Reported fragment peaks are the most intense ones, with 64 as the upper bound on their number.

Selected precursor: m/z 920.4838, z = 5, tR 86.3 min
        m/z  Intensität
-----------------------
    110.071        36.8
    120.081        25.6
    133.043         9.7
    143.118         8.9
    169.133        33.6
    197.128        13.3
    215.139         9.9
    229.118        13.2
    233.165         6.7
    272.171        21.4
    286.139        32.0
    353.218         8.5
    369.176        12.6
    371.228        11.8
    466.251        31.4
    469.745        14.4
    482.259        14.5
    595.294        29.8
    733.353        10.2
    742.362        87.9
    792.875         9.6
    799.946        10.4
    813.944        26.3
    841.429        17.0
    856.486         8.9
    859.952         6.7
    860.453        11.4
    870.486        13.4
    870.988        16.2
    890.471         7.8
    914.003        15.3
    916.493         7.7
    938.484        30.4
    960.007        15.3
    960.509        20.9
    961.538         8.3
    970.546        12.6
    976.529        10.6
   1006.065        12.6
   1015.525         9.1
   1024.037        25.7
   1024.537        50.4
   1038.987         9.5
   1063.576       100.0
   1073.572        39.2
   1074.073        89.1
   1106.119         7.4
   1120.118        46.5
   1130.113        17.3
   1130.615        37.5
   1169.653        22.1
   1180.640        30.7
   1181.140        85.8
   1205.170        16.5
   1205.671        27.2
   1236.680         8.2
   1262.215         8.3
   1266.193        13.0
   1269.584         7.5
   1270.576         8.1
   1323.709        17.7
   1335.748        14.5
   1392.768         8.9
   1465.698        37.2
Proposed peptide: FLQDK(tmt)DFLVGPHISLADLVAITELMHPVGGGC(cam)PVFEGHPR
Assignment confidence: confident
Modifications: a TMT 6/10/11-plex tag on K5 and carbamidomethylation on C32
Molecular formula: C207[13C]4H326N53[15N]O57S2
Calculated mass: 4597.3817 Da
Error: +0.2 ppm
Bonds covered: 22 of 39
Protein match: Glutathione S-transferase theta-1 (Gstt1, Q64471)
Organism: Mus musculus
Labelled peaks: 110.07 (imm H) | 120.08 (imm F) | 133.04 (imm C(cam)) | 169.13 (internal PV-CO) | 197.13 (internal PV) | 215.14 (internal IT) | 229.12 (internal DL) | 233.17 (a2) | 272.17 (y2) | 466.25 (y4) | 469.75 (y8++) | 595.29 (y5) | 733.35 (y14++) | 742.36 (y6) | 792.88 (y15-H2O++) | 813.94 (b12++) | 841.43 (y7) | 870.49 (b13++) | 870.99 (b13++ M+1) | 914.00 (b14++) | 938.48 (y8) | 961.54 (b15-H2O++) | 970.55 (b15++) | 976.53 (b6) | 1006.07 (b16++) | 1038.99 (y19++) | 1063.58 (b17++) | 1120.12 (b18++) | 1169.65 (b19++) | 1205.17 (b20++) | 1205.67 (b20++ M+1) | 1236.68 (b8) | 1269.58 (y12) | 1270.58 (y12 M+1) | 1335.75 (b9) | 1392.77 (b10) | 1465.70 (y14)

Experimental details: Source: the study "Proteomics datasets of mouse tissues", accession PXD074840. Organism(s): Mus musculus. Tissue lysis in RIPA, acetone precipitation, trypsin digestion, TMT11plex labelling, ZIC-HILIC glycopeptide enrichment; Vanquish Neo nanoLC, Orbitrap Exploris 240, DDA stepped HCD. Experimental condition: strain: C57BL/6N; sex: male and female mixed in TMT set. Protease: trypsin. Instrument = Orbitrap Exploris 240; fragmentation = HCD.